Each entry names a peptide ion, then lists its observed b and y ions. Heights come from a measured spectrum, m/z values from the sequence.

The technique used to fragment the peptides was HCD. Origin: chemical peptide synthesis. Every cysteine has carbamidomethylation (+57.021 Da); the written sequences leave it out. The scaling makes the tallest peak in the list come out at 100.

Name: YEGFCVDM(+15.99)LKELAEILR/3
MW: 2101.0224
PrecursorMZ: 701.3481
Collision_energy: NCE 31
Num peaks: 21
175.119 19 y1
288.203 8 y2
293.113 64 b2
350.135 22 b3
401.287 13 y3
486.298 4 y8++
530.330 11 y4
601.367 20 y5
616.358 8 y10++
673.871 24 y11++
714.451 21 y6
723.405 19 y12++
803.421 48 y13++
843.493 41 y7
876.955 12 y14++
905.466 100 y15++
969.987 16 y16++
971.588 30 y8
1084.672 12 y9
1231.708 4 y10
1346.735 12 y11

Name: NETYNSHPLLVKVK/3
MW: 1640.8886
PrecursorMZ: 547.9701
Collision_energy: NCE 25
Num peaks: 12
244.093 24 b2
246.181 2 y2
345.140 4 b3
398.786 8 y7++
467.316 2 y8++
510.832 5 y9++
567.853 18 y10++
586.429 2 y5
649.385 36 y11++
699.909 100 y12++
764.430 9 y13++
796.565 11 y7

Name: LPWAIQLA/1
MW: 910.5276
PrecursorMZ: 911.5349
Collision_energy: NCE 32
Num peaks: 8
211.144 15 b2
331.198 3 y3
397.223 26 b3
468.261 100 b4
581.345 26 b5
709.403 36 b6
798.451 3 y7
822.487 10 b7

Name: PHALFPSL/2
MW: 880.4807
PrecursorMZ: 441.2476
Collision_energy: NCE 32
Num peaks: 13
110.071 5 imm(H)
132.102 22 y1
219.134 8 y2
235.119 40 b2
306.156 22 b3
316.187 29 y3
332.184 4 b6++
375.700 1 b7++
419.240 39 b4
463.255 2 y4
566.309 100 b5
663.361 2 b6
750.393 7 b7